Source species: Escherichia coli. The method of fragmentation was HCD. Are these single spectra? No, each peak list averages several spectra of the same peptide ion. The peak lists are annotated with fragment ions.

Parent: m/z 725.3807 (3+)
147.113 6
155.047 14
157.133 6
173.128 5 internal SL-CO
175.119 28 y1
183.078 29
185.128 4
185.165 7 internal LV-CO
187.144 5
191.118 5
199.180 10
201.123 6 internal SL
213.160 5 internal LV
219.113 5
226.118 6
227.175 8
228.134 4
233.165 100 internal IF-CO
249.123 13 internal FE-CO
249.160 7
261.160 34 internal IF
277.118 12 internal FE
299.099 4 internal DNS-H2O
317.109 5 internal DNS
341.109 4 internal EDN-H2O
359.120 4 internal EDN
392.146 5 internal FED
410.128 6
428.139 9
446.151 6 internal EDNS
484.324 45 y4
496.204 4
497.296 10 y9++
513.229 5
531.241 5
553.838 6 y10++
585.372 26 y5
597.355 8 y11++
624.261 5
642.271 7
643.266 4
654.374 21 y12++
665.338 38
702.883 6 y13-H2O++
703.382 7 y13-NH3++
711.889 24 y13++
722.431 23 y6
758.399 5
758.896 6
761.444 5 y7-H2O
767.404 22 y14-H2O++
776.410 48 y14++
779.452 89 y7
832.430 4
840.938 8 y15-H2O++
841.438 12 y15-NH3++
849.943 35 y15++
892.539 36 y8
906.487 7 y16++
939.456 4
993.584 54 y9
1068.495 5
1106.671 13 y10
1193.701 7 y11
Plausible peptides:
1) M(+15.99)SKIFEDNSLTIGHTPLVR 99%
Calculated monoisotopic mass: 2173.1201 Da | Species: Escherichia coli | Residues whose order the peaks leave open: M1-K3, P16-V18